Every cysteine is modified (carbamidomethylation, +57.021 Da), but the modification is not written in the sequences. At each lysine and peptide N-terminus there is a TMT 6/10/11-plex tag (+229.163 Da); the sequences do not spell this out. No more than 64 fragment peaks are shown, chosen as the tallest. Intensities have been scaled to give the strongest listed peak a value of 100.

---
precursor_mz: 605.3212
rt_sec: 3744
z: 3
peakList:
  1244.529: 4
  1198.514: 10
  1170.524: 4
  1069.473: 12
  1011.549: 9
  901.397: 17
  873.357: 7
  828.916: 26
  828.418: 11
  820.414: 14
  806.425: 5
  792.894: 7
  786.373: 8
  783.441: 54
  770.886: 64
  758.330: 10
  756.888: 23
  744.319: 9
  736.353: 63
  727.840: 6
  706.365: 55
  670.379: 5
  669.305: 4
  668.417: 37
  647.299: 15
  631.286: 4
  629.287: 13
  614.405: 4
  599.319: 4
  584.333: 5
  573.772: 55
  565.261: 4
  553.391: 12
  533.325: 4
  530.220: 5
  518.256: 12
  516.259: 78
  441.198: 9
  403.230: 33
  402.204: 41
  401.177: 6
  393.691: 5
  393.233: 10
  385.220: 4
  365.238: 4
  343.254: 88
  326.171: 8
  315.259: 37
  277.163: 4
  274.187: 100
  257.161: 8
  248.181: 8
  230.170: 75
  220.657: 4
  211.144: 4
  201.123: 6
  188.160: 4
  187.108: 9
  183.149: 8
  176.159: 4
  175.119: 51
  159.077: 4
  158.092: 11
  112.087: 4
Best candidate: LPLDDLDREDEVR
Reliability: firm
Calculated mass: 1812.9420 Da
Mass error: -0.2 ppm
Intensity explained: 84%
Bond coverage: 10 of 12
Taxon: Mus musculus
Marked peaks:
  175.12 y1 +R
  274.19 y2 +V
  403.23 y3 +E
  518.26 y4 +D
  647.30 y5 +E
  402.20 y6(2+) +R
  516.26 y8(2+) +LD
  573.77 y9(2+) +D
  631.29 y10(2+) +D
  736.35 y12(2+) +PL
  343.25 b1 +L
  553.39 b3 +PL
  668.42 b4 +D
  783.44 b5 +D
  1011.55 b7 +LD
  584.33 b8(2+) +R
  706.37 b10(2+) +ED
  770.89 b11(2+) +E
  820.41 b12(2+) +V
  158.09 y1-17
  257.16 y2-17
  385.22 y3-18
  629.29 y5-18
  786.37 y6-17
  393.69 y6-17(2+)
  901.40 y7-17
  565.26 y9-17(2+)
  1244.53 y10-17
  727.84 y12-17(2+)
  315.26 a1
  599.32 precursor-18(3+)
  183.15 PL-28 internal
  211.14 PL internal
  326.17 PLD internal
  401.18 DRE internal
  441.20 PLDD internal
  530.22 REDE internal
  669.31 PLDDLD internal
  112.09 R-17 immonium
  230.17 whole tag

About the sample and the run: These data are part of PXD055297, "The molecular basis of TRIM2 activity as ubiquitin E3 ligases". Organisms in this study: Homo sapiens and Mus musculus. Sample conditions: method: TMT isobaric labelling, high pH reversed-phase fractionation, nanoLC-MS/MS DDA; fraction: fraction 7. Protease for the digest: trypsin. The fragmentation method was HCD.